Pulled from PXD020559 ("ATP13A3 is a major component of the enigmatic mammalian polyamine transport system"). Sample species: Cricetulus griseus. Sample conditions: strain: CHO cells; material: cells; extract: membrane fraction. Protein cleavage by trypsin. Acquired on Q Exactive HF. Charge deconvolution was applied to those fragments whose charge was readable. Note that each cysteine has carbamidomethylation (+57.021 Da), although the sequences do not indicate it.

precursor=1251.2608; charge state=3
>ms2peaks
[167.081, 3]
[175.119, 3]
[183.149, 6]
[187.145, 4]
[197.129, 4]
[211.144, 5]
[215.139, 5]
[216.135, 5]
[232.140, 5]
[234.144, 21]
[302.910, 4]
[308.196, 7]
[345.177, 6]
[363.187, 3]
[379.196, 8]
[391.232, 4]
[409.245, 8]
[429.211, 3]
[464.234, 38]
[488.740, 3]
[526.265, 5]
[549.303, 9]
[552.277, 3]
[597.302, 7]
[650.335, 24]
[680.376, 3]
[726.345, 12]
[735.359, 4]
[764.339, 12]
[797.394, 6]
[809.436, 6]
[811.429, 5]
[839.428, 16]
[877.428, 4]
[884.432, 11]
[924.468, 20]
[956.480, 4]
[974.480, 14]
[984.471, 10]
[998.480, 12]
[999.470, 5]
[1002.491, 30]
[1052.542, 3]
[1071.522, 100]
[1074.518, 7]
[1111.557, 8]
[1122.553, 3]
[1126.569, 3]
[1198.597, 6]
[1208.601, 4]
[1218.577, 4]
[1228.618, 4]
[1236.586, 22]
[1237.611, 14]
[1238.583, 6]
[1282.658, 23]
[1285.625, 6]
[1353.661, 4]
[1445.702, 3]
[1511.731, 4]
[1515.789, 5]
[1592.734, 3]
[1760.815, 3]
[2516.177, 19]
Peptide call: YAPPPSFAELYPPLTSALEDFCSSLNSFSVTESK (high)
Modified residues: only the fixed ones | Molecular formula: C171H251N37O56S | Calculated mass: 3750.7651 Da | Precursor error: -1.2 ppm | Matched intensity: 38% | Bond coverage: 14 of 33 | From protein: Zinc finger CCCH domain-containing protein 7A isoform X1 (Zc3h7a, A0A9J7GAP7) | Order taken from the database: Y1-P4, S6-Y11, P12-D20, F21-C22, S29-V30, S33-K34
Fragment matches: 234.144 [y2], 363.187 [y3], 464.234 [y4], 650.335 [y6], 797.394 [y7], 884.432 [y8], 998.480 [y9], 1111.557 [y10], 1198.597 [y11], 1285.625 [y12], 1592.734 [y14], 2516.177 [y23], 429.211 [b4], 526.265 [b5], 1236.586 [b11], 216.135 [y2-H2O], 345.177 [y3-H2O], 1218.577 [b11-H2O], 1208.601 [a11], 308.196 [int(PPL)], 379.196 [int(PPPS)], 409.245 [int(PPLT)], 597.302 [int(PPPSFA)]